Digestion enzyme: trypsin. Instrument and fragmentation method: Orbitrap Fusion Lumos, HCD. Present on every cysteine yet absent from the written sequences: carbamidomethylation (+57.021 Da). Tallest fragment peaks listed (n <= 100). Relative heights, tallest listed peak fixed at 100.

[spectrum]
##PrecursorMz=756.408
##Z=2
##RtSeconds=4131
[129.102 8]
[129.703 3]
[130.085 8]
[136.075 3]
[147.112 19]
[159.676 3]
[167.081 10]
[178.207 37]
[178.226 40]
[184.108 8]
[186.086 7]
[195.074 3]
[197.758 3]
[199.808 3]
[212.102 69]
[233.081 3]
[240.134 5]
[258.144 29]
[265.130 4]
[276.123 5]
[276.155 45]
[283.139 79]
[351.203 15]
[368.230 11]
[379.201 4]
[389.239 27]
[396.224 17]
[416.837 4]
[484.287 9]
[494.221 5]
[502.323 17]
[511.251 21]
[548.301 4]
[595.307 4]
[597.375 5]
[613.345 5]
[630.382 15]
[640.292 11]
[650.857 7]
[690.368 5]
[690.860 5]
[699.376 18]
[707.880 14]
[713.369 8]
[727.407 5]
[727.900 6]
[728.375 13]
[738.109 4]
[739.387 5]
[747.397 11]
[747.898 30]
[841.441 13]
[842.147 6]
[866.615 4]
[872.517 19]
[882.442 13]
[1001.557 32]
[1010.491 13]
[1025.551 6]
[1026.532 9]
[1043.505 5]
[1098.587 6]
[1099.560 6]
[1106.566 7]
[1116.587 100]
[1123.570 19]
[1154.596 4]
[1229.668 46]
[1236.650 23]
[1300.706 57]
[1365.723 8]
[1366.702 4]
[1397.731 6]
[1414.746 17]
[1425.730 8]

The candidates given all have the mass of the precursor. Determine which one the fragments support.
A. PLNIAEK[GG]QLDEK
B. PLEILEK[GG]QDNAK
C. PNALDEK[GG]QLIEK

PNALDEK[GG]QLIEK (C).

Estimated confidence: near certain
Assigned peaks: 1116.587 = y8, 283.139 = b3, 212.102 = b2, 1300.706 = y10, 1229.668 = y9, 276.155 = y2, 1001.557 = y7, 747.898 = precursor-NH3^2, 258.144 = y2-H2O, 389.239 = y3, 1236.650 = b10, 511.251 = b5, 872.517 = y6, 1123.570 = b9, 147.112 = y1, 1414.746 = y11, 396.224 = b4, 502.323 = y4, 630.382 = y5, 707.880 = y11^2, 1010.491 = b8, 368.230 = a4, 747.397 = precursor-H2O^2, 640.292 = b6, 484.287 = int. K[GG]QL, 129.102 = y1-H2O, 184.108 = a2, 130.085 = y1-NH3, 650.857 = y10^2, 186.086 = int. NA, 1397.731 = y11-NH3, 1099.560 = y8-NH3, 1098.587 = y8-H2O, 494.221 = b5-NH3, 379.201 = b4-NH3, 265.130 = b3-H2O, 195.074 = b2-NH3